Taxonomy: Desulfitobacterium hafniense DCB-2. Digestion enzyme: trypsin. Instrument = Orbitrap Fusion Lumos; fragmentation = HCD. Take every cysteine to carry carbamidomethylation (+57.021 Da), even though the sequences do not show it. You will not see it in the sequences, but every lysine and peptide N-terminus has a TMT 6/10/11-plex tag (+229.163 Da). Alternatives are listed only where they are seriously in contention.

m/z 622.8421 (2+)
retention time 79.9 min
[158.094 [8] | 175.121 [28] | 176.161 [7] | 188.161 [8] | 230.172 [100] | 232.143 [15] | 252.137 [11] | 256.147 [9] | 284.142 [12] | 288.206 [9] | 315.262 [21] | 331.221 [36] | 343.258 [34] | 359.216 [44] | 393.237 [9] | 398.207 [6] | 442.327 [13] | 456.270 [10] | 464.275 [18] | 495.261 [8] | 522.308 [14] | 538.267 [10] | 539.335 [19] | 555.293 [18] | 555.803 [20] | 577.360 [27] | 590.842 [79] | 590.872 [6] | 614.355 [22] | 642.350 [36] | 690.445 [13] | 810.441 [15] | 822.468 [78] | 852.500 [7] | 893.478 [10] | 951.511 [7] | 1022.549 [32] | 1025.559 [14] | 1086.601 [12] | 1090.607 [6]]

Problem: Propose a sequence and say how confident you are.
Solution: EPWPAM(+15.99)LR
P(correct): 0.99

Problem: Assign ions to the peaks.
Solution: 158.094: y1-NH3; 175.121: y1; 230.172: cleaved tag; 288.206: y2; 331.221: a1; 359.216: b1; 456.270: b2; 539.335: y5-CH4SO; 590.842: prec-CH4SO²⁺; 614.355: a3; 642.350: b3; 810.441: b5; 822.468: y7-CH4SO; 893.478: b6-CH4SO
Likely also present: YALIPPEGR (2+), giving 232.143: y2; 464.275: b2; 555.293: y5; 577.360: b3; 690.445: b4; 852.500: y8